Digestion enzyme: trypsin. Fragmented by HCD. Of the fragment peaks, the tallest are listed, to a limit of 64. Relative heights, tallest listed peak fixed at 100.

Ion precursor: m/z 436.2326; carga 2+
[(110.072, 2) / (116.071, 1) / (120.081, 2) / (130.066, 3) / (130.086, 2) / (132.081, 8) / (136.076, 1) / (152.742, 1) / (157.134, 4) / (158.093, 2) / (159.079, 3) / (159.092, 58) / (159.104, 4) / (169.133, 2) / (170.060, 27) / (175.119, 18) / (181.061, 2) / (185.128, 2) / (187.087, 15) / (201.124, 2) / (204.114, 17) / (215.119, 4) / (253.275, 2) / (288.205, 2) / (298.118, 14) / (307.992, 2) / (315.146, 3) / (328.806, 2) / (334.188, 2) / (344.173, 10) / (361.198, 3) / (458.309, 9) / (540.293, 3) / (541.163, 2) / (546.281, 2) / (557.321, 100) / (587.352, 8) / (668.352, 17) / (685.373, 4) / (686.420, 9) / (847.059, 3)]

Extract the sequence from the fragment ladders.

The precursor ion (m/z 436.2326, charge 2+) has a neutral mass of 870.451 Da.

y ladder (C-terminus first), start = water + proton (19.018):
y1 175.119: +156.101 = R
y2 361.198: +186.079 = W
y4 557.321: +196.123 = a gap that could be P + V
y5 685.373: +128.052 = Q
MH+ minus the last y ion: 186.08 = W

So far the sequence reads WQ<196.123>WR, with masses in place of the unread parts.

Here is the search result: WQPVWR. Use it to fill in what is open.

The gap of 196.123 is PV, calculated 196.121.
Its calculated mass is 870.450 Da, and the precursor gives 870.451.

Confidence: probable, 95%
Labelled peaks: y1-NH3 158.09, imm(W) 159.09, y1 175.12, b2-NH3 298.12, b2 315.15, y2-NH3 344.17, y2 361.20, y4-NH3 540.29, y4 557.32, y5-NH3 668.35, y5 685.37